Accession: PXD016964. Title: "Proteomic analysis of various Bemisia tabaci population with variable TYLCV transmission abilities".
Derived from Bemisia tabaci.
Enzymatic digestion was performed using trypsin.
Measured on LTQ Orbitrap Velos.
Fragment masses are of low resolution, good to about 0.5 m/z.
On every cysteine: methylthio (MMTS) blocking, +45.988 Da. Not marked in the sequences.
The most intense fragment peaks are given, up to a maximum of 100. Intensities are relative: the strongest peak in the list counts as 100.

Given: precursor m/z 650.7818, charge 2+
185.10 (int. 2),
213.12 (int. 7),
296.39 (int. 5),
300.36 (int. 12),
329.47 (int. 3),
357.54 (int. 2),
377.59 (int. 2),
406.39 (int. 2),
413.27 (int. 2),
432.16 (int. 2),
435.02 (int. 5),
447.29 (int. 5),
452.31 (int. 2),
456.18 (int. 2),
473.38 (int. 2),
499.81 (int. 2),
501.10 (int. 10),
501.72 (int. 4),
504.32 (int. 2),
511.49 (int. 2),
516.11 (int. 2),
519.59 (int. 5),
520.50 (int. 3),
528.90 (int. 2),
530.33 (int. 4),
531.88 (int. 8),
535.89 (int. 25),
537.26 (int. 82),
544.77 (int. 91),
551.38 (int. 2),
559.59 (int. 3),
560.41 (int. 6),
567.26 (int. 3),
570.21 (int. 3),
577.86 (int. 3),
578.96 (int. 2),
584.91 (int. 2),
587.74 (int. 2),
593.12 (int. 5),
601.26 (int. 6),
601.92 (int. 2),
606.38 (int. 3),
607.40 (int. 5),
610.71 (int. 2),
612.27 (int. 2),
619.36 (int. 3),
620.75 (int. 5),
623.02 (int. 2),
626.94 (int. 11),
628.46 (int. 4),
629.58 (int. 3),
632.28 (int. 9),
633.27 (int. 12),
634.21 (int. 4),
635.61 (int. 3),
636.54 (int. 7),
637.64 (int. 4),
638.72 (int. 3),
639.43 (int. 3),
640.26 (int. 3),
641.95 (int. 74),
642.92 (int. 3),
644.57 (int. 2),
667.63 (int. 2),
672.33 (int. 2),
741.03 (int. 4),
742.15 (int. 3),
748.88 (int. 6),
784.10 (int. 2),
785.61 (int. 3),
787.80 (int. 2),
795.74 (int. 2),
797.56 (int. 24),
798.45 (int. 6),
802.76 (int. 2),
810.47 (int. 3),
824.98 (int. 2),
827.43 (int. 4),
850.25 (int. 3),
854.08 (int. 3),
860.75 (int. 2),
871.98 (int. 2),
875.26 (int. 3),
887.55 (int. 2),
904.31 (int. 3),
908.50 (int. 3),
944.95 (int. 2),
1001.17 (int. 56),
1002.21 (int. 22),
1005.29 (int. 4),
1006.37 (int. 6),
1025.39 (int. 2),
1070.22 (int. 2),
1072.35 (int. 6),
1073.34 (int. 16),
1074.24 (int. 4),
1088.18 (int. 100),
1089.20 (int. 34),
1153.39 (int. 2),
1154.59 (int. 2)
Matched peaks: 626.94 y5, 741.03 y6, 904.31 y7, 1001.17 y8, 501.10 y8++, 1088.18 y9, 544.77 y9++, 213.12 b2, 300.36 b3, 1005.29 b9, 1070.22 y9-H2O, 535.89 y9-H2O++, 185.10 a2, 641.95 p-H2O++, 742.15 y6 13C, 1002.21 y8 13C, 1089.20 y9 13C
What it could be:
  VISPYNSEDCK | 0.99
Modifications: only the fixed ones
Chemical formula: C54H85N13O20S2
Share of listed intensity explained: 54%
Backbone bonds with an ion: 6 of 10
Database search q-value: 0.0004
Observed mass: 1299.549 Da